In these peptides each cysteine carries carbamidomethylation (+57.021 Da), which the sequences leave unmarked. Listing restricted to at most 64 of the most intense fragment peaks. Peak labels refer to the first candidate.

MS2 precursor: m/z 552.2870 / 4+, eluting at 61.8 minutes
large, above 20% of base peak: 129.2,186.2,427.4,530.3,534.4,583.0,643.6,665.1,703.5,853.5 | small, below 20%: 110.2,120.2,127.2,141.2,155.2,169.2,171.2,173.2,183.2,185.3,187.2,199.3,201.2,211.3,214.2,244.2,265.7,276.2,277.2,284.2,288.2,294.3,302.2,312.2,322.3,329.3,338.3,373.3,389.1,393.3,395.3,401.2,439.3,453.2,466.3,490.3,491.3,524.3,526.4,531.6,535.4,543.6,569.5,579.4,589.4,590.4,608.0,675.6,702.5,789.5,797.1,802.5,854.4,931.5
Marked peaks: 322.3 (y2 +M[Oxidation]R) | 393.3 (y3 +A) | 530.3 (y4 +H) | 643.6 (y5 +L) | 853.5 (y7 +PL) | 427.4 (y7++) | 583.0 (y10++ +PTL) | 675.6 (y12++ +GK) | 797.1 (y14++ +NE) | 214.2 (b2 +NV) | 186.2 (a2) | 110.2 (imm H) | 854.4 (y7 M+1)
Putative IDs:
#1 NVGDDLNEGKPTLPLLHAM[Oxidation]R - 99%
Chemical formula: C94H156N28O31S | Calculated mass: 2205.1212 Da | Matched intensity: 33% | Cleavages seen: 9 of 19 | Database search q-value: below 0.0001 | Measured neutral mass: 2205.119 Da | Order not shown by the fragments: N1-V2, G3-L6, N7-E8, G9-K10, P11-L13, P14-L15, M19-R20

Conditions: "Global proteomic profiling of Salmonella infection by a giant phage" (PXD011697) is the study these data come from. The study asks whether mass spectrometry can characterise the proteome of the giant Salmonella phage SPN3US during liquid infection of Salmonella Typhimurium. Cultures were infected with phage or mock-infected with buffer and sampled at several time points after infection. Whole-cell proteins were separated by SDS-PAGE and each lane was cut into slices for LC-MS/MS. The sample: organism: Salmonella enterica serovar Typhimurium; material: cells; medium: M9CA medium with glucose. Digestion: trypsin. The instrument was Orbitrap Fusion Lumos. MS2 resolution: low (0.5 m/z tolerance).